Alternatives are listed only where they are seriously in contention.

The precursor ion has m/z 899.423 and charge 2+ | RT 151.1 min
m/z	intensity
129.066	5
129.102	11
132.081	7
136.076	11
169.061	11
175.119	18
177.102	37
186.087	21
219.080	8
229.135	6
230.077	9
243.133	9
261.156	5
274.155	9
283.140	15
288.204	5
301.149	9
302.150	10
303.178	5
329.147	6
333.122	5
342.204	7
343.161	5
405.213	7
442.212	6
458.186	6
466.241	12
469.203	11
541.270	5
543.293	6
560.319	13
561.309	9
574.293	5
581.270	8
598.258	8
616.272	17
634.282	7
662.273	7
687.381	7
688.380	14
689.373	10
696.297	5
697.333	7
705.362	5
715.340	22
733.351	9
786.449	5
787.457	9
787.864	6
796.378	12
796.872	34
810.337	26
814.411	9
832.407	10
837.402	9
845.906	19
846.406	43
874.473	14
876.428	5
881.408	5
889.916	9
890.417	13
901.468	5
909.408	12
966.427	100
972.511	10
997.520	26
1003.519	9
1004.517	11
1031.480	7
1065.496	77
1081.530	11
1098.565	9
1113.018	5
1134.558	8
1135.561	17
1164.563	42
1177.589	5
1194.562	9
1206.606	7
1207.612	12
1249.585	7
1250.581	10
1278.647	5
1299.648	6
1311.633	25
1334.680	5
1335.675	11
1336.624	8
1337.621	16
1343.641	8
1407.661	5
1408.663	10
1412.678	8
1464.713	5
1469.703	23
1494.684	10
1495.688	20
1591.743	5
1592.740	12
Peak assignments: 175.119 is y1+; 466.241 is y3+; 581.270 is y4+; 696.297 is y5+; 810.337 is y6+; 909.408 is y7+; 966.427 is y8+; 1065.496 is y9+; 1164.563 is y10+; 1311.633 is y11+; 1412.678 is y12+; 1469.703 is y13+; 230.077 is b3+; 329.147 is b4+; 634.282 is b7+; 733.351 is b8+; 469.203 is b6-H2O+; 616.272 is b7-H2O+; 715.340 is b8-H2O+; 814.411 is b9-H2O+; 301.149 is a4+; 890.417 is precursor-H2O++; 405.213 is internal VGTF; 136.076 is immonium Y
First choice: GDGVGTFVVGVNDDQYR
Assignment confidence: high, 99%
Lower-ranked matches: n/a
Chemical formula: C77H116N22O28
Share of listed intensity explained: 39%
Bond coverage: 13 of 16
Order not shown by the fragments: G1-G3, Q15-Y16

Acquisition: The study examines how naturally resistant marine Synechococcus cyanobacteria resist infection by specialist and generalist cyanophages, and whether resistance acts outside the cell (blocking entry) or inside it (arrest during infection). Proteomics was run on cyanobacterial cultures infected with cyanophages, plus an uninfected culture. Proteins were digested with trypsin. Which instrument and fragmentation? Q Exactive and HCD.